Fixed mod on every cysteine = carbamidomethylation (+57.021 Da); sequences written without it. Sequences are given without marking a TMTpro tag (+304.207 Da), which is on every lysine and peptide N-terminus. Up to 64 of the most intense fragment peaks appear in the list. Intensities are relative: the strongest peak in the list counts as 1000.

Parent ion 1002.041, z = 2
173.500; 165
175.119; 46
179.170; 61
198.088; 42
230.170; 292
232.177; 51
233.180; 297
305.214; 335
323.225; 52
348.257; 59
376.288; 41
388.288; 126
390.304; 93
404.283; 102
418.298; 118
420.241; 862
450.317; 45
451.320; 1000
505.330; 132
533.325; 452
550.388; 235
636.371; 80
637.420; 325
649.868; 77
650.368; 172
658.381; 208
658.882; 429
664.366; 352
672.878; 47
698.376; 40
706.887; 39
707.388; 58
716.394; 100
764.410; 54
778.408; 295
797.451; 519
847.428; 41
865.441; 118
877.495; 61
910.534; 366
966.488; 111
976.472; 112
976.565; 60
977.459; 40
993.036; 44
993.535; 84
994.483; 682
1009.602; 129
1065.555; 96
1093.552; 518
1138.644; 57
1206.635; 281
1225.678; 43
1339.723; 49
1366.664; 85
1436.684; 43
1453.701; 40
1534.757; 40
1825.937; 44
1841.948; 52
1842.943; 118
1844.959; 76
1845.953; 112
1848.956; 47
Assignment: DLMNSEVICSVK - secure
Elemental formula: C73[13C]14H149N17[15N]4O27S2 | Monoisotopic mass: 2002.0724 Da | From protein: Sorbin and SH3 domain-containing protein 2 (Sorbs2, O35413) | Protein positions: 558-569 | Protein's organism: Rattus norvegicus | Neutral mass: 2002.067 Da
Labelled peaks:
173.500; 165 ?
175.119; 46 ?
179.170; 61 ?
198.088; 42 ?
230.170; 292 ?
232.177; 51 ?
233.180; 297 ?
305.214; 335 intact tag
323.225; 52 ?
348.257; 59 ?
376.288; 41 ?
388.288; 126 ?
390.304; 93 ?
404.283; 102 ?
418.298; 118 ?
420.241; 862 b1
450.317; 45 ?
451.320; 1000 y1
505.330; 132 a2
533.325; 452 b2
550.388; 235 y2
636.371; 80 a3
637.420; 325 y3
649.868; 77 ?
650.368; 172 ?
658.381; 208 ?
658.882; 429 ?
664.366; 352 b3
672.878; 47 ?
698.376; 40 ?
706.887; 39 ?
707.388; 58 ?
716.394; 100 ?
764.410; 54 ?
778.408; 295 b4
797.451; 519 y4
847.428; 41 b5-H2O
865.441; 118 b5
877.495; 61 ?
910.534; 366 y5
966.488; 111 a6
976.472; 112 b6-H2O
976.565; 60 ?
977.459; 40 b6-NH3
993.036; 44 precursor-H2O(2+)
993.535; 84 precursor-NH3(2+)
994.483; 682 b6
1009.602; 129 y6
1065.555; 96 a7
1093.552; 518 b7
1138.644; 57 y7
1206.635; 281 b8
1225.678; 43 y8
1339.723; 49 y9
1366.664; 85 b9
1436.684; 43 b10-NH3
1453.701; 40 b10
1534.757; 40 b11-H2O
1825.937; 44 ?
1841.948; 52 ?
1842.943; 118 ?
1844.959; 76 ?
1845.953; 112 ?
1848.956; 47 ?

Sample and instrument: Sample origin: Rattus norvegicus. Sample details: material: whole brain. The peptides result from digestion with trypsin. Run on Orbitrap Fusion, fragmented with HCD.